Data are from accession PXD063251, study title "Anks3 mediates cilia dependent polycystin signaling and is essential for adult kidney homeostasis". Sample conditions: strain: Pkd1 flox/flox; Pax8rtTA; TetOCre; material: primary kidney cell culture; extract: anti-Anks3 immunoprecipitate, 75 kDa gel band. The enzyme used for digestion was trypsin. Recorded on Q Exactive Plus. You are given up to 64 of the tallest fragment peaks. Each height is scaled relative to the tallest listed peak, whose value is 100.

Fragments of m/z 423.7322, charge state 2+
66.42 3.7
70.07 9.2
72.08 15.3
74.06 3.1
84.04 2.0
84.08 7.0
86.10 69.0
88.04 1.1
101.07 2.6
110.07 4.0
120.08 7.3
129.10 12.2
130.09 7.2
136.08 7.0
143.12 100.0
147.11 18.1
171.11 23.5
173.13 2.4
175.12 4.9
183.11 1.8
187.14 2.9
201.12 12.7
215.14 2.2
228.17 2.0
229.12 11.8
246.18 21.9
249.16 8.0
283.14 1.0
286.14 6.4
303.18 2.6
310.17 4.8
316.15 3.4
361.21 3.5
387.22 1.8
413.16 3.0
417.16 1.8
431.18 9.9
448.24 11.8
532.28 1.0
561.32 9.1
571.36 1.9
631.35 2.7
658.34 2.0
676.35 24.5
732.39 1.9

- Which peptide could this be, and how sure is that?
  GLDISN[Deamidated]VK
Confidence: 99%
Next best: none

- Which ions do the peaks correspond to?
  {"72.08": "immonium V", "84.08": "immonium K-17", "86.10": "immonium L/I", "88.04": "immonium D", "129.10": "y1-18", "130.09": "y1-17", "143.12": "a2", "147.11": "y1", "171.11": "b2", "173.13": "internal-IS-28", "183.11": "internal-IS-18", "201.12": "internal-IS", "228.17": "y2-18", "229.12": "internal-LD", "246.18": "y2", "286.14": "b3", "316.15": "internal-DIS", "361.21": "y3", "431.18": "internal-DISN[Deamidated]", "448.24": "y4", "561.32": "y5", "658.34": "y6-18", "676.35": "y6"}

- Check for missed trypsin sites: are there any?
  Zero missed sites.